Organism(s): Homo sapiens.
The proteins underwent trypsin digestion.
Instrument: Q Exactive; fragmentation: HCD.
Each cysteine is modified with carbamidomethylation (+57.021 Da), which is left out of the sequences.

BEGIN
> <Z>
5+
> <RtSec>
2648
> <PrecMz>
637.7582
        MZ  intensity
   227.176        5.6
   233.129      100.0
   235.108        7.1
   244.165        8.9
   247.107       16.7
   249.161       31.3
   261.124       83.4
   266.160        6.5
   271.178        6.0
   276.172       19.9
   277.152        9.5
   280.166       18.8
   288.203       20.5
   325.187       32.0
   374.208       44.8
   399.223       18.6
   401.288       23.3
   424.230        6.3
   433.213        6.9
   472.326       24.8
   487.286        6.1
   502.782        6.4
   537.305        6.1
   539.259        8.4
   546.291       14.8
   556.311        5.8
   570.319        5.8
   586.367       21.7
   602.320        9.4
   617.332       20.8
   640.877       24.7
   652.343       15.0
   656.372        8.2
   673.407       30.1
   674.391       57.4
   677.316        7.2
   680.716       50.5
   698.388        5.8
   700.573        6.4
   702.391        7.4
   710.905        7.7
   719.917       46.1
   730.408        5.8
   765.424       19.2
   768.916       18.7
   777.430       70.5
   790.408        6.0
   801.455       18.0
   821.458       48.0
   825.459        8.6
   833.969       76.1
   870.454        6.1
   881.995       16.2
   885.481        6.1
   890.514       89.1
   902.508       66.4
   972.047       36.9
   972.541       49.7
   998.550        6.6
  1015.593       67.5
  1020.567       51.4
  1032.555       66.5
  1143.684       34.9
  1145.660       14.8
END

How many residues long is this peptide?
Length: 28 residues.

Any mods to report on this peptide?
No modification to report.

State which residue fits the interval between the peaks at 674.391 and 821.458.
The peaks are 147.067 apart, matching phenylalanine (F) with residue mass 147.068.

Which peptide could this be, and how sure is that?
FKLGLDFPNLPYLIDGTHKITQSNAILR
How sure: 99%

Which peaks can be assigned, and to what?
227.176 -> LI internal | 233.129 -> PY-CO internal | 261.124 -> PY internal | 266.160 -> HK internal | 271.178 -> y2-NH3 | 276.172 -> b2 | 288.203 -> y2 | 325.187 -> PNL internal | 374.208 -> LPY internal | 399.223 -> LGLD internal | 401.288 -> y3 | 424.230 -> GTHK internal | 433.213 -> GLDF internal | 472.326 -> y4 | 556.311 -> y15^3+ | 586.367 -> y5 | 602.320 -> PYLID internal | 640.877 -> y11^2+ | 656.372 -> b6-H2O | 673.407 -> y6 | 674.391 -> b6 | 680.716 -> y18^3+ | 698.388 -> PNLPYL internal | 710.905 -> y13-H2O^2+ | 719.917 -> y13^2+ | 768.916 -> y14-NH3^2+ | 777.430 -> y14^2+ | 801.455 -> y7 | 821.458 -> b7 | 825.459 -> y15-NH3^2+ | 833.969 -> y15^2+ | 881.995 -> y16-NH3^2+ | 885.481 -> y8-NH3 | 890.514 -> y16^2+ | 902.508 -> y8 | 972.047 -> y17^2+ | 972.541 -> y17^2+ isotope | 1015.593 -> y9 | 1020.567 -> y18^2+ | 1032.555 -> b9 | 1143.684 -> y10

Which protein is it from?
Glutathione S-transferase Mu 2 (GSTM2, P28161), residues 51 to 78.

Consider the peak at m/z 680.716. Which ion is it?
m/z 680.716: y18^3+, the last 18 residues (PYLIDGTHKITQSNAILR), charge 3+.

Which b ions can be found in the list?
b2, b6, b7 and b9.

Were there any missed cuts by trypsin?
2, located after K2 and K19.